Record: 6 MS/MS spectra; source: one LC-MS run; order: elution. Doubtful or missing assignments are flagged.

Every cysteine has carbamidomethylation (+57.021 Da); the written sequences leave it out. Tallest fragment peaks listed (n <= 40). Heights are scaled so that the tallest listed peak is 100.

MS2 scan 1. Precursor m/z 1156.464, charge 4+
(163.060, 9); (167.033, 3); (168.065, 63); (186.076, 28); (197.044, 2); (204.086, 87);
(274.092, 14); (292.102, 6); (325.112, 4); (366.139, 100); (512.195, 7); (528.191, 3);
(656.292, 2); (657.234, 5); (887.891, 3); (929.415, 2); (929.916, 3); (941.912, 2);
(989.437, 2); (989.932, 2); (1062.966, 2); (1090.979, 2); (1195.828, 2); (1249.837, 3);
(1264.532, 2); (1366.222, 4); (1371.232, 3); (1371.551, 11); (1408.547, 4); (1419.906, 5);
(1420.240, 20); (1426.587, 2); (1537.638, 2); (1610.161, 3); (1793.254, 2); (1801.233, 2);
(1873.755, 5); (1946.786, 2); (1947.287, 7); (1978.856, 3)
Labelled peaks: nothing assigned
Matches: unidentified
Observed mass: 4621.827 Da

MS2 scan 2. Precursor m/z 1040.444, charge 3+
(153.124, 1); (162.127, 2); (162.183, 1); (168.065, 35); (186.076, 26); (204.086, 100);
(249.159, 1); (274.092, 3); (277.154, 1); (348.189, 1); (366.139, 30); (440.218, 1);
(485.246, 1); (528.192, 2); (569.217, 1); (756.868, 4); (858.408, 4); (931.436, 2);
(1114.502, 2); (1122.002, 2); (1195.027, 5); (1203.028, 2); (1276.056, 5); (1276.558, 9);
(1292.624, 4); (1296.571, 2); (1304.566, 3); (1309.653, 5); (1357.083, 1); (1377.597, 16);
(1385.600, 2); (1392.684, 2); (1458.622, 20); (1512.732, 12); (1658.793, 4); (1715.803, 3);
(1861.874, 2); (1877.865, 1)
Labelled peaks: HexNAc-2H2O at 168.065; HexNAc-H2O at 186.076; HexNAc at 204.086; a2 at 249.159; b2 at 277.154; y3 at 348.189; HexHexNAc at 366.139; b3 at 440.218; y4 at 485.246; Hex2HexNAc at 528.192; Y1^2+ at 756.868; Y2^2+ at 858.408; Y2+Fuc^2+ at 931.436; Y0 at 1309.653; Y1 at 1512.732; Y1+Fuc at 1658.793; Y2 at 1715.803; Y2+Fuc at 1861.874; Y3 at 1877.865
Matches:
#1 YLYLASN(+1809.67)HSNK: 90%
Cleavages seen: 4 of 10
Observed mass: 3118.310 Da

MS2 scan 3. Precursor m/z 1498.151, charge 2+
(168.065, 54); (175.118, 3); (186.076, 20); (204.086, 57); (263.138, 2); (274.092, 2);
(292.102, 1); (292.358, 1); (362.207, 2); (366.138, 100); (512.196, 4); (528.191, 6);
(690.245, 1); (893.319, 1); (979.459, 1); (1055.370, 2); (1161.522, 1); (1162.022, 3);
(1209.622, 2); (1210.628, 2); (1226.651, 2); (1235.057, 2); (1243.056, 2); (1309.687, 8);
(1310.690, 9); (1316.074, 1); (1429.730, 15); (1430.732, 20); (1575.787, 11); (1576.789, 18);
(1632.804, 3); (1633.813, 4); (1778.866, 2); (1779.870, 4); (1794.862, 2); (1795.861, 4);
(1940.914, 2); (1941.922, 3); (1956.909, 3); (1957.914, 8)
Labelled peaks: HexNAc-2H2O at 168.065; y1 at 175.118; HexNAc-H2O at 186.076; HexNAc at 204.086; b2 at 263.138; b3 at 362.207; HexHexNAc at 366.138; HexHexNAcFuc at 512.196; Hex2HexNAc at 528.191; Y0 at 1226.651; Y1 at 1429.730; Y1 M+1 at 1430.732; Y1+Fuc at 1575.787; Y1+Fuc M+1 at 1576.789; Y2 at 1632.804; Y2 M+1 at 1633.813; Y2+Fuc at 1778.866; Y2+Fuc M+1 at 1779.870; Y3 at 1794.862; Y3 M+1 at 1795.861; Y4 at 1956.909
Matches:
#1 VYVYALNQTR with an N-glycan of about 1769 Da, composition not settled: 90%
Observed mass: 2994.287 Da

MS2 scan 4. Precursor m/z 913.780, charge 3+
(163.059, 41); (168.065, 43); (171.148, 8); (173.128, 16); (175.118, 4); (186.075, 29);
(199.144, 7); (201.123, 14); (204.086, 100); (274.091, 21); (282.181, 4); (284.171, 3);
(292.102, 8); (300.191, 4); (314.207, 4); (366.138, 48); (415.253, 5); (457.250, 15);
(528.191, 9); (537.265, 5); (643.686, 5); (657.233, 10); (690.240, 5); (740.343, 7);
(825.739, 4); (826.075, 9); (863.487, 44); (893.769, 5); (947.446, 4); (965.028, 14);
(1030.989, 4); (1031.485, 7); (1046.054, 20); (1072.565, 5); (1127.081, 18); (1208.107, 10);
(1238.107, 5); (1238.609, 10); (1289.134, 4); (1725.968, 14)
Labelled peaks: HexNAc-2H2O at 168.065; a2 at 171.148; internal-VT-28 at 173.128; HexNAc-H2O at 186.075; b2 at 199.144; internal-VT at 201.123; HexNAc at 204.086; b3-18 at 282.181; y2 at 284.171; b3 at 300.191; internal-ISI at 314.207; HexHexNAc at 366.138; Hex2HexNAc at 528.191; Y2^3+ at 643.686; Y1^2+ at 863.487; Y2^2+ at 965.028; Y3^2+ at 1046.054; Y4^2+ at 1127.081; Y5^2+ at 1208.107; Y1 at 1725.968
Matches:
#1 VVTVAALGTNISIHK, glycosylated (about 1216 Da of glycan, composition uncertain): 90%
Observed mass: 2738.318 Da

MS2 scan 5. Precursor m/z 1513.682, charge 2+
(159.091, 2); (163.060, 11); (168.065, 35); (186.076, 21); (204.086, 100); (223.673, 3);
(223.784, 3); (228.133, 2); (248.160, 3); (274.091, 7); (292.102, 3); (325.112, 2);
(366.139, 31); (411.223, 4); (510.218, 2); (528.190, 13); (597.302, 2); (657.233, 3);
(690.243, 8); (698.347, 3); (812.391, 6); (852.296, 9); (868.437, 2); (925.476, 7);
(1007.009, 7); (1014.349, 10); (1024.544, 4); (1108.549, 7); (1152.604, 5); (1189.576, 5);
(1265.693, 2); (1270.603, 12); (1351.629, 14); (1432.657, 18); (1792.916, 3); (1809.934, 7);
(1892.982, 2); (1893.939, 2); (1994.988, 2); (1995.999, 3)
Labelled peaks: W immonium at 159.091; HexNAc-2H2O at 168.065; HexNAc-H2O at 186.076; HexNAc at 204.086; b2 at 228.133; y2 at 248.160; HexHexNAc at 366.139; y3 at 411.223; Hex2HexNAc at 528.190; y4 at 597.302; y5 at 698.347; y6 at 812.391; b8-17 at 868.437; y7 at 925.476; Y1^2+ at 1007.009; y8 at 1024.544; Y2^2+ at 1108.549; y9 at 1152.604; Y3^2+ at 1189.576; y10 at 1265.693; Y4^2+ at 1270.603; Y5^2+ at 1351.629; Y0 at 1809.934
Matches:
#1 LNDTTLQVLNTWYTK, glycosylated (about 1216 Da of glycan, composition uncertain): 90%
Observed mass: 3025.349 Da

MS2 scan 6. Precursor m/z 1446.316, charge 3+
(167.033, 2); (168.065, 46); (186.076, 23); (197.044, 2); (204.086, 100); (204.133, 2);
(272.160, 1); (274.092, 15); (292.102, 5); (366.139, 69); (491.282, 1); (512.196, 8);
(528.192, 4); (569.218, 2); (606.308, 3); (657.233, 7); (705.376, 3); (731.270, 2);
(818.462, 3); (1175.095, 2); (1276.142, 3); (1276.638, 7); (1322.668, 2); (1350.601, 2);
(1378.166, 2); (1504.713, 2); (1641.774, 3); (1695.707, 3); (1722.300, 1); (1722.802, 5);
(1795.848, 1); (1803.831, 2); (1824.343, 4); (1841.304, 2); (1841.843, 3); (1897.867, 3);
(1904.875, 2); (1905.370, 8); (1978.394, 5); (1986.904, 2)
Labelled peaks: nothing assigned
Matches: unidentified
Observed mass: 4335.926 Da

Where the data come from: Enzymatic digestion was performed using trypsin. Method used for fragmentation: HCD.